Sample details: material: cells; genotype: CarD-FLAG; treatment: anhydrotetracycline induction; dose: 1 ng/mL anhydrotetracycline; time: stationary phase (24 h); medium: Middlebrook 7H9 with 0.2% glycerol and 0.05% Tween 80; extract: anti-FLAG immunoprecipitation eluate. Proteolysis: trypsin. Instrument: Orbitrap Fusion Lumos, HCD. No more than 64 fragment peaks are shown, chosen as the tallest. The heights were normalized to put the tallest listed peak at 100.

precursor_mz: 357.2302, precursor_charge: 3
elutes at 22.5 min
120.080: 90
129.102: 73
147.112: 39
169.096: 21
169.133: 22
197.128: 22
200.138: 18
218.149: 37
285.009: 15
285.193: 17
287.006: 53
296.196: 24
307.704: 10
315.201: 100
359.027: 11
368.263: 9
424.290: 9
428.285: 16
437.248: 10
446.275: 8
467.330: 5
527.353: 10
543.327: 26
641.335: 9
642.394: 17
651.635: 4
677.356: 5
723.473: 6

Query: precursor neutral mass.
Evaluating 3 × (m/z − 1.00728) gives 1068.669 Da.

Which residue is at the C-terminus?
That is lysine (K).

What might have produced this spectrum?
1. FAKPVVLPAK (prob. 0.99)

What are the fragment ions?
immonium F = 120.08 | y1-18 = 129.10 | y1 = 147.11 | PA internal = 169.10 | PV-28 internal = 169.13 | PV internal = 197.13 | y2-18 = 200.14 | y2 = 218.15 | PVV internal = 296.20 | y3 = 315.20 | KPVV internal = 424.29 | y4 = 428.29 | y5 = 527.35 | b5 = 543.33 | b6 = 642.39 | y7 = 723.47

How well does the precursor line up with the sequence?
The m/z should be 357.2305 in theory, so the error is -0.7 ppm.